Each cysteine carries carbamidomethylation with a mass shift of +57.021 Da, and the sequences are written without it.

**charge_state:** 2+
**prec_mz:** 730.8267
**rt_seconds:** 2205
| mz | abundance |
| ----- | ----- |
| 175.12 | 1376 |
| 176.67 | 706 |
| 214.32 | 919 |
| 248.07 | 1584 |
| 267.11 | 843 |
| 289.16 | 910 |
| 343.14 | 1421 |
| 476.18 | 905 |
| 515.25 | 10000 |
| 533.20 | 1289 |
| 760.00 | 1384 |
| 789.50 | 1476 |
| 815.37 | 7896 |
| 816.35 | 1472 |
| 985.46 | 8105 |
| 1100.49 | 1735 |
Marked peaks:
175.12  y1
289.16  y2
515.25  y4
815.37  y7
985.46  y9
1100.49  y10
248.07  b2
476.18  b4
533.20  b5
343.14  b3-H2O
Peptide call: CSLDGLGQDPENR
Match probability: 99%
Alternative assignments: none
Modifications: only the fixed ones
Elemental formula: C57H93N19O24S
Precursor mass error: +1.8 ppm
Explained intensity: 84%
Bonds covered: 8 of 12
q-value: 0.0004
Precursor neutral mass: 1459.639 Da
Residues the ladder does not order: C1-S2, G7-D9, P10-E11

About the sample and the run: The biological material was derived from Paramecium tetraurelia. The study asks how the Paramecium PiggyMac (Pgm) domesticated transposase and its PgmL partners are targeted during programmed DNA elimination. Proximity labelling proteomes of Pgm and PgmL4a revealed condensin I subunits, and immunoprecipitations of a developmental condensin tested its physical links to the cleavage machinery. Enzyme: trypsin. Instrument: timsTOF Pro 2.